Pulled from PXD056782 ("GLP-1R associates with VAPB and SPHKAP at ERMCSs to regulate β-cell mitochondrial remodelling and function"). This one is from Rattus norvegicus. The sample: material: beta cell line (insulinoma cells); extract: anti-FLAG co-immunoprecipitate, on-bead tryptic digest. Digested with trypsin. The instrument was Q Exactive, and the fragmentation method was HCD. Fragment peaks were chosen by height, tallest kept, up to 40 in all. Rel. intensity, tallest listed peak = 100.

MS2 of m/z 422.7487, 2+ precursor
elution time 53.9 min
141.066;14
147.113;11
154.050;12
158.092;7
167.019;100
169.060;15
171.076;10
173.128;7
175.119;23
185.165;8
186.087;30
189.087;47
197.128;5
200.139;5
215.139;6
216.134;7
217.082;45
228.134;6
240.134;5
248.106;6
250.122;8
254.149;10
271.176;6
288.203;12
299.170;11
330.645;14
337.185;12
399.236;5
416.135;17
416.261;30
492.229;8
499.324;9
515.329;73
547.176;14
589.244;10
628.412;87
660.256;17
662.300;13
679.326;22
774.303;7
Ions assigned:
y1 +R 175.119
y2 +L 288.203
y3 +Q 416.261
y4 +V 515.329
y5 +I 628.412
b2 +SE 217.082
y1-NH3 158.092
y2-NH3 271.176
y3-NH3 399.236
a2 189.087
int(VQ-CO) 200.139
int(VQ) 228.134
Putative peptide: SEIVQLR, probability 0.99
Modifications: none
Elemental formula: C36H65N11O12
Precursor mass error: +1.7 ppm
Backbone bonds with an ion: 5 of 6
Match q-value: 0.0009
Source protein: Vigilin (Hdlbp, Q9Z1A6)
Precursor neutral mass: 843.483 Da
Order not fixed by the main ion series: S1-E2